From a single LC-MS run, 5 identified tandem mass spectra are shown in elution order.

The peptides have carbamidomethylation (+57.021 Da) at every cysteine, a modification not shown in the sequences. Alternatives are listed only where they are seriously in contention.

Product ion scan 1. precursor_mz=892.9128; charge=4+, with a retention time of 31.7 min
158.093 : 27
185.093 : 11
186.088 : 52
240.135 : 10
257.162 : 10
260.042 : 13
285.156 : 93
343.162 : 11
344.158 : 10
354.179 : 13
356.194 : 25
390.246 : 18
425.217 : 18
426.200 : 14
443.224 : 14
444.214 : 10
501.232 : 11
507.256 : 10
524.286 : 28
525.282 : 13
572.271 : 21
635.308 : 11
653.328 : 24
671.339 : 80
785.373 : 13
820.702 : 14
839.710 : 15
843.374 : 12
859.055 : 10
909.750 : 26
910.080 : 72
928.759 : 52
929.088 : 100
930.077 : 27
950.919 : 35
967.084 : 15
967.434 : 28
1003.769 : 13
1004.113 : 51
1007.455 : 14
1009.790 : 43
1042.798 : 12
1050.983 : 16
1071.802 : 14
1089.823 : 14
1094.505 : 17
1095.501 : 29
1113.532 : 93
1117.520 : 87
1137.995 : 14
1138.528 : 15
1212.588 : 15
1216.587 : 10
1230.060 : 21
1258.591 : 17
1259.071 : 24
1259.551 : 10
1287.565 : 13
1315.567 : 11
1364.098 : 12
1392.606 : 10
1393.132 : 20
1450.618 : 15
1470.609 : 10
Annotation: 158.09 is a2, 185.09 is int PS, 186.09 is b2, 257.16 is a3, 285.16 is b3, 343.16 is int VQN(+0.98), 356.19 is b4, 390.25 is y3, 425.22 is b5-H2O, 426.20 is b5-NH3, 443.22 is b5, 524.29 is b6-H2O, 653.33 is b7-NH3, 785.37 is b8, 843.37 is y15(2+), 909.75 is y28(3+), 910.08 is y28(3+) isotope, 928.76 is y29(3+), 929.09 is y29(3+) isotope, 950.92 is y18(2+), 967.08 is y30(3+), 1007.46 is y19(2+), 1009.79 is y31(3+), 1042.80 is y32(3+), 1050.98 is y20(2+), 1071.80 is y33(3+), 1094.51 is y21(2+), 1095.50 is y34(3+), 1138.00 is y22(2+), 1230.06 is y24(2+), 1259.07 is b28(2+), 1315.57 is y27(2+), 1364.10 is y28(2+), 1392.61 is y29(2+), 1470.61 is y13
Sequences that fit:
#1 NAVASVQN(+0.98)GPGGGPSSSSIGSASKSDESSTEETDKSR	90%
#2 NAVASVQ(+0.98)NGPGGGPSSSSIGSASKSDESSTEETDKSR	10%
Share of listed intensity explained: 58%; Bond coverage: 19 of 36

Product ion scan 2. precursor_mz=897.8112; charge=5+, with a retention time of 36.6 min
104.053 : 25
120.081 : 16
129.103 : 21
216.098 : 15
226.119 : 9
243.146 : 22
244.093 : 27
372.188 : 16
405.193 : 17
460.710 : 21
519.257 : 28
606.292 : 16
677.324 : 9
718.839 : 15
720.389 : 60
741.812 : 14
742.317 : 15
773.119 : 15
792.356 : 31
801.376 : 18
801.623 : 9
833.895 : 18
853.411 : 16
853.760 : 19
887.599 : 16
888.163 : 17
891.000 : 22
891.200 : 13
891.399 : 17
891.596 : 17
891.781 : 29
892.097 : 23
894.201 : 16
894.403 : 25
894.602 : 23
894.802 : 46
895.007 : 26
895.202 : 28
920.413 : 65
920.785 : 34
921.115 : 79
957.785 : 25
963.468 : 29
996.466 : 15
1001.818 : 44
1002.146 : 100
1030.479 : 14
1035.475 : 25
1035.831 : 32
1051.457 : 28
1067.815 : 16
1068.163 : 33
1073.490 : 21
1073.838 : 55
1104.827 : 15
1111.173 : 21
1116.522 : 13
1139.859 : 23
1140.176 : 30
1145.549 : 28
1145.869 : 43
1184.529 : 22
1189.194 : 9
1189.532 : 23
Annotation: 104.05 is imm. M, 120.08 is imm. F, 129.10 is y1-H2O, 226.12 is b2-NH3, 243.15 is b2, 372.19 is b3, 460.71 is b8(2+), 519.26 is b4, 606.29 is b5, 677.32 is b6, 720.39 is y7, 741.81 is b13(2+), 742.32 is b13(2+) isotope, 792.36 is b7, 853.41 is y23(3+), 891.78 is y24(3+), 894.20 is precursor-H2O(5+), 894.40 is precursor-NH3(5+), 894.60 is precursor-NH3(5+) isotope, 894.80 is precursor-NH3(5+) 2nd isotope, 895.01 is precursor-NH3(5+) 3rd isotope, 920.41 is b8, 920.79 is y25(3+), 921.12 is y25(3+) isotope, 963.47 is y9, 1001.82 is y27(3+), 1002.15 is y27(3+) isotope, 1035.48 is y28(3+), 1051.46 is b9, 1073.49 is y29(3+), 1116.52 is y30(3+), 1145.55 is y31(3+), 1189.19 is y32(3+), 1189.53 is y32(3+) isotope
Sequences that fit:
#1 NKEFSADQMSENTDQSDAAELNHKEEHSLHVQDPSSSSKK	90%
Share of listed intensity explained: 60%; Bond coverage: 17 of 39

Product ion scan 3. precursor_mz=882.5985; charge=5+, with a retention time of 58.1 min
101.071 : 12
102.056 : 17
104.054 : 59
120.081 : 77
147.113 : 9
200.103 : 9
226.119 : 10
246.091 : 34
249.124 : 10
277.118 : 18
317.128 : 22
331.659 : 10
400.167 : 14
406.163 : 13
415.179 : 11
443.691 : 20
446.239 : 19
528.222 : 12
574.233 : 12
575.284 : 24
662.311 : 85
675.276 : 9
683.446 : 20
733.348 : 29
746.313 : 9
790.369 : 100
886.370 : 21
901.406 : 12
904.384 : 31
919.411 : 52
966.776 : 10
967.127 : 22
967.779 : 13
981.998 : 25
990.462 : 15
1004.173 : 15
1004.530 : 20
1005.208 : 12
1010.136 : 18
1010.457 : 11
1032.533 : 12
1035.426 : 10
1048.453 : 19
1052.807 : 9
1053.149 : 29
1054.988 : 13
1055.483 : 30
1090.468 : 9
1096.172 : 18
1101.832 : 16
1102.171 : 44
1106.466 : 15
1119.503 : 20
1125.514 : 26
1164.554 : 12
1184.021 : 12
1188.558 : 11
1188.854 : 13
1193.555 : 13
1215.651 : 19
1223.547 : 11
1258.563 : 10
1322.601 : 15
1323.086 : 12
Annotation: 101.07 is imm. Q, 102.06 is imm. E, 104.05 is imm. M, 120.08 is imm. F, 147.11 is y1, 200.10 is int AQ, 246.09 is b2, 249.12 is int FE-CO, 277.12 is int FE, 317.13 is b3, 331.66 is y6(2+), 406.16 is int FEE, 446.24 is y4, 574.23 is b5, 575.28 is y5, 662.31 is y6, 675.28 is b6, 733.35 is y7, 746.31 is b7, 790.37 is y8, 886.37 is b9-H2O, 901.41 is y9-H2O, 904.38 is b9, 919.41 is y9, 966.78 is y26(3+), 1010.14 is b27(3+), 1035.43 is b10, 1048.45 is y10, 1052.81 is y28(3+), 1053.15 is y28(3+) isotope, 1101.83 is y29(3+), 1102.17 is y29(3+) isotope, 1106.47 is b11, 1125.51 is y30(3+)
Sequences that fit:
#1 MNAQETATGMAFEEPIDEKKFEKTEDGGEFEEGASENNAK	90%
Share of listed intensity explained: 66%; Bond coverage: 19 of 39

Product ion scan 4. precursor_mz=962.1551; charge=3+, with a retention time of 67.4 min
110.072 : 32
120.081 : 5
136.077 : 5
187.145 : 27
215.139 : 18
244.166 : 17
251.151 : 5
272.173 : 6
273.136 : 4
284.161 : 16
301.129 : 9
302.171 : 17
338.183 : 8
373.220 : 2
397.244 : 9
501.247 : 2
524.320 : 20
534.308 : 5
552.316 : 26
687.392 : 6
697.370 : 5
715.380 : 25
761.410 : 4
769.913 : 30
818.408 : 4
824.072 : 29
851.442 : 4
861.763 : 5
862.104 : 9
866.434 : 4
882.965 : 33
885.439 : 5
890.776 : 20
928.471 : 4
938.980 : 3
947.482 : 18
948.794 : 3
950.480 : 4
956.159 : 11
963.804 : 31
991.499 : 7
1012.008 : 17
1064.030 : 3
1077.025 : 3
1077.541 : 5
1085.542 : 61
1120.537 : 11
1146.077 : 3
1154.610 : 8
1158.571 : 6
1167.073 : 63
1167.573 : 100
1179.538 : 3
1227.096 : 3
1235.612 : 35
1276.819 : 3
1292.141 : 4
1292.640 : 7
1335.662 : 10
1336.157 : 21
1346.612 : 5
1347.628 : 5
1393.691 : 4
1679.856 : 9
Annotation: 110.07 is imm. H, 120.08 is imm. F, 136.08 is imm. Y, 187.15 is a2, 215.14 is b2, 251.15 is int LH, 272.17 is y2, 273.14 is int HY-CO, 284.16 is b3-H2O, 301.13 is int HY, 302.17 is b3, 338.18 is int SLH, 373.22 is y3, 397.24 is b4-H2O, 501.25 is int SLHY, 524.32 is a5, 534.31 is b5-H2O, 552.32 is b5, 697.37 is b6-H2O, 715.38 is b6, 761.41 is y13-NH3(2+), 769.91 is y13(2+), 851.44 is y7, 861.76 is y21(3+), 862.10 is y21(3+) isotope, 882.97 is y15(2+), 885.44 is b15-H2O(2+), 890.78 is y22(3+), 928.47 is y23(3+), 938.98 is y16-NH3(2+), 947.48 is y16(2+), 956.16 is precursor-H2O(3+), 991.50 is b8, 1012.01 is y17(2+), 1077.03 is y18-NH3(2+), 1085.54 is y18(2+), 1120.54 is b9, 1154.61 is y10, 1158.57 is y19-NH3(2+), 1167.07 is y19(2+), 1167.57 is y19(2+) isotope, 1227.10 is y20-NH3(2+), 1235.61 is y20(2+), 1292.14 is y21(2+), 1292.64 is y21(2+) isotope, 1335.66 is y22(2+), 1336.16 is y22(2+) isotope
Sequences that fit:
#1 TLSLHYFEEPELRDGFVQNVHTPR	99%
Share of listed intensity explained: 84%; Bond coverage: 14 of 23

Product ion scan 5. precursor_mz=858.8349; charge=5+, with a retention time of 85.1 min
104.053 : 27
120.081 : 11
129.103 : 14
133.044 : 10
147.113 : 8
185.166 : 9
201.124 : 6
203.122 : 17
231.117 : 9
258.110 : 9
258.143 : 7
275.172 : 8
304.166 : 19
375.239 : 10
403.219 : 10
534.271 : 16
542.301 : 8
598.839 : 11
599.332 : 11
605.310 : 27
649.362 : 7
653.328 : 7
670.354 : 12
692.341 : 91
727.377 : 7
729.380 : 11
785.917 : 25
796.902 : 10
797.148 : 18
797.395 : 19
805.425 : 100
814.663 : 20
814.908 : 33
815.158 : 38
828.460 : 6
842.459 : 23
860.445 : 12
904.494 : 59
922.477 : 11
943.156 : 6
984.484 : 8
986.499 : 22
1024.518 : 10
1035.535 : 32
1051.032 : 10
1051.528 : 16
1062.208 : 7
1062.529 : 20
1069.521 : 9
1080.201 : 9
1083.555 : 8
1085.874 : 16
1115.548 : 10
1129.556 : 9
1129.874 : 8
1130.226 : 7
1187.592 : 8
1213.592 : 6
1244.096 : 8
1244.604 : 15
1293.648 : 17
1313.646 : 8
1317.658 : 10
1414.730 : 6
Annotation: 104.05 is imm. M, 129.10 is y1-H2O, 133.04 is imm. C(cam), 147.11 is y1, 201.12 is int VT, 203.12 is int MV-CO, 231.12 is int MV, 258.11 is int QE, 258.14 is y2-NH3, 275.17 is y2, 403.22 is y7(2+), 534.27 is y4, 542.30 is b10(2+), 598.84 is b11(2+), 605.31 is y5, 649.36 is b12(2+), 692.34 is y6, 727.38 is b7, 729.38 is b13(2+), 785.92 is b14(2+), 805.43 is y7, 842.46 is b15(2+), 904.49 is y8, 922.48 is b16(2+), 943.16 is b24(3+), 986.50 is b17(2+), 1035.54 is y9, 1051.03 is b18(2+), 1051.53 is b18(2+) isotope, 1062.21 is b27(3+), 1085.87 is b28(3+), 1115.55 is b19(2+), 1129.56 is b29(3+), 1244.10 is b21(2+), 1244.60 is b21(2+) isotope, 1293.65 is b22(2+)
Sequences that fit:
#1 RGPSVTEKEVLTCILCQEEQEVKIENNAMVLSACVQK	99%
Share of listed intensity explained: 66%; Bond coverage: 23 of 36

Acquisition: In terms of species, the sample is from Homo sapiens. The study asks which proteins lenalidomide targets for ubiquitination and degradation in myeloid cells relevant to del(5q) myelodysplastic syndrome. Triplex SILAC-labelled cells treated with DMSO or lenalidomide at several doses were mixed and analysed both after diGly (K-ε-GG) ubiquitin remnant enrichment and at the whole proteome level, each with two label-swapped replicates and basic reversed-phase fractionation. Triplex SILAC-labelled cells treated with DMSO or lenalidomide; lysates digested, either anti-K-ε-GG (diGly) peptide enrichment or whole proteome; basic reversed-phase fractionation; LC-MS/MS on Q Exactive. Digestion of the proteins employed trypsin. Fragmented by HCD.